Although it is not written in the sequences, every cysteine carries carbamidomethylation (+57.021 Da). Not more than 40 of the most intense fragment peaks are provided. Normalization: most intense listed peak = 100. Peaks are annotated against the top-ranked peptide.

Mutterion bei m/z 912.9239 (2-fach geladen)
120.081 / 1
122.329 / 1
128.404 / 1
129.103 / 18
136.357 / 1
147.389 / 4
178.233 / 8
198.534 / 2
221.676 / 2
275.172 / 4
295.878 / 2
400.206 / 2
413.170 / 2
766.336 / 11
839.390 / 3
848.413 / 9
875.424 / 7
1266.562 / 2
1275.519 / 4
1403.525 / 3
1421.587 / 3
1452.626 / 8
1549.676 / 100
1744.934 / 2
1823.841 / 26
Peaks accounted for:
y14	1549.68
y1-18	129.10
y14-18^2	766.34
y13	1452.63
y8	875.42
y3	275.17
y15^2	839.39
y11	1266.56
internal-PGEE	413.17
imm. F	120.08
Proposed peptide: FKPGEEFDEERADGAK (confidence 90%)
Calculated mass: 1823.8326 Da
Share of listed intensity explained: 69%
Bond coverage: 6 of 15

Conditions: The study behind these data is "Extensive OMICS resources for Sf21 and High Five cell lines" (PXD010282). Species in the dataset: Spodoptera frugiperda and Trichoplusia ni. The sample: strain: High Five; material: cells; extract: tryptic peptides, high pH reversed-phase prefractionated; method: MaxQuant Andromeda peak list, HCD FTMS. For digestion, trypsin was used. Peaks come from MaxQuant's processed lists, in which most multiply charged fragments are given as 1+.